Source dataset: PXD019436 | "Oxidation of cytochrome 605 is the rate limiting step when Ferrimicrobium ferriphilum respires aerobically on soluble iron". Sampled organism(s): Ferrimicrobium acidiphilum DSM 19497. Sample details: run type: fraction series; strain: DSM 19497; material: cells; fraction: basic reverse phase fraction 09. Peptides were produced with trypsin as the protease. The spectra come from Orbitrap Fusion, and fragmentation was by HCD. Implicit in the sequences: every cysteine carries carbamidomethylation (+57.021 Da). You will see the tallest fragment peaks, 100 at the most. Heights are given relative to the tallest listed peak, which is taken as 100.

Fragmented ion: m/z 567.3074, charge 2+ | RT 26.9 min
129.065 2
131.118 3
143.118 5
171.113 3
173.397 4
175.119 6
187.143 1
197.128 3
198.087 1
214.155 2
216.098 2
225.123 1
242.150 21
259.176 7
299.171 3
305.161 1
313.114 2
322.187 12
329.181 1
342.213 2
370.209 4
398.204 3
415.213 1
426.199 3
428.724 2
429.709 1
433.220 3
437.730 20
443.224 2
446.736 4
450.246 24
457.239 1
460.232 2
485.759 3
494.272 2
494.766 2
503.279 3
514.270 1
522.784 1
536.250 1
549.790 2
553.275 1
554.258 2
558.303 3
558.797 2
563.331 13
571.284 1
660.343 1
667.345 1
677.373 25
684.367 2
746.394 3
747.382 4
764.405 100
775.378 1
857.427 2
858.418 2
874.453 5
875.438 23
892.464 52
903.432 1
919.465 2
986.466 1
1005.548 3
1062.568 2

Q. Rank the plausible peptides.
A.
* AGLQSNIQFR, 99%

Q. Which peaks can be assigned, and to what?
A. 129.07 = b2, 143.12 = GL-CO internal, 171.11 = GL internal, 175.12 = y1, 198.09 = QS-H2O internal, 214.16 = a3, 216.10 = QS internal, 242.15 = b3, 299.17 = GLQ internal, 305.16 = y2-NH3, 322.19 = y2, 329.18 = LQS internal, 342.21 = a4, 370.21 = b4, 433.22 = y3-NH3, 437.73 = y7-H2O++, 443.22 = LQSN internal, 446.74 = y7++, 450.25 = y3, 457.24 = b5, 494.27 = y8-H2O++, 494.77 = y8-NH3++, 503.28 = y8++, 522.78 = y9-H2O++, 553.28 = b6-H2O, 554.26 = b6-NH3, 558.30 = precursor-H2O++, 558.80 = precursor-NH3++, 563.33 = y4, 571.28 = b6, 660.34 = y5-NH3, 667.35 = b7-NH3, 677.37 = y5, 684.37 = b7, 746.39 = y6-H2O, 747.38 = y6-NH3, 764.41 = y6, 874.45 = y7-H2O, 875.44 = y7-NH3, 892.46 = y7, 1005.55 = y8, 1062.57 = y9

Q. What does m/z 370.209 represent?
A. Peak at m/z 370.209, assigned b4: the first 4 residues (AGLQ), charge 1+.

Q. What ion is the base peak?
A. Identity of m/z 764.405: y6 - the last 6 residues (SNIQFR), charge 1+.